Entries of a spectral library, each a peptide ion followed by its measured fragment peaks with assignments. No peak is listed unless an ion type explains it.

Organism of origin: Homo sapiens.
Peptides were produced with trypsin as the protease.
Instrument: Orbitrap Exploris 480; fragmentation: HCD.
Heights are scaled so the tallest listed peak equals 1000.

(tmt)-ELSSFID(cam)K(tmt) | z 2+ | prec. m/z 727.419
- (120.081) 134 imm. F
- (230.170) 1000 cleaved tag
- (331.217) 131 a1
- (359.209) 303 b1
- (376.274) 287 y1
- (444.305) 67 a2
- (472.296) 152 b2
- (548.325) 98 y2
- (559.326) 133 b3
- (646.357) 131 b4
- (661.417) 59 y3
- (765.432) 61 a5
- (775.416) 53 b5-18
- (793.430) 202 b5
- (808.487) 72 y4
- (906.519) 102 b6
- (982.536) 130 y6
- (1095.627) 87 y7
Chance of being right: 0.90

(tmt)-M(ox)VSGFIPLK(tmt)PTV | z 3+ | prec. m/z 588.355
- (120.081) 622 imm. F
- (219.134) 133 y2
- (230.170) 1000 cleaved tag
- (298.175) 52 y3-18
- (316.187) 330 y3
- (377.206) 94 b1
- (442.297) 64 y6^2
- (556.330) 233 b4-64
- (563.311) 63 b3
- (568.400) 595 int PLK(tmt)
- (620.327) 423 b4
- (673.445) 210 y4
- (703.397) 474 b5-64
- (739.400) 231 a5
- (767.394) 612 b5
- (816.482) 169 b6-64
- (880.481) 115 b6
- (883.583) 381 y6
Chance of being right: 0.99